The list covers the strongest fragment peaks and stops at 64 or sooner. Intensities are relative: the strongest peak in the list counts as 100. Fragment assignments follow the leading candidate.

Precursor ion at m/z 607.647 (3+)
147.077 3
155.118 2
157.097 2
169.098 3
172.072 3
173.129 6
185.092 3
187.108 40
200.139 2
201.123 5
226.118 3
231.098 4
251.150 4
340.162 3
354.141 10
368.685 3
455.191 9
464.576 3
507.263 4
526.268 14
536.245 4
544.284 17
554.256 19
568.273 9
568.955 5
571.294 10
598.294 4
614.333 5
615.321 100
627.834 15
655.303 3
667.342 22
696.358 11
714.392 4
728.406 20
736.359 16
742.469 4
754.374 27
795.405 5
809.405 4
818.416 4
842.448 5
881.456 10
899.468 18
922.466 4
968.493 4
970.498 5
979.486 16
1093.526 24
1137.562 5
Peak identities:
615.321	y6
187.108	y2
754.374	b7
1093.526	b11
667.342	b6
728.406	y7
554.256	b5
899.468	y9
544.284	y5
979.486	b10
736.359	b7-H2O
526.268	y5-H2O
881.456	y9-H2O
354.141	int. TDH
455.191	int. TTDH
173.129	a2
970.498	y10
842.448	y8
1137.562	y12-NH3
201.123	b2
536.245	b5-H2O
809.405	b16-NH3++
251.150	int. HI
507.263	y15+++
922.466	b9
598.294	y6-NH3
169.098	y2-H2O
185.092	int. SP
368.685	b7-H2O++
226.118	int. PAG
340.162	int. PAGN
172.072	int. GN
157.097	int. SP-CO
Matches: {"VTTDHISPAGNIARNSPA": "99%"}
Molecular formula: C76H125N25O27
Monoisotopic mass: 1819.9177 Da
Share of listed intensity explained: 82%
Protein: Cytoplasmic aconitate hydratase (Aco1, P28271)
Organism: Mus musculus

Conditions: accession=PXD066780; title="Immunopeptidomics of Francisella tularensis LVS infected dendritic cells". The analysis was done without digesting the sample with a protease. Tandem mass spectra were obtained on Q Exactive.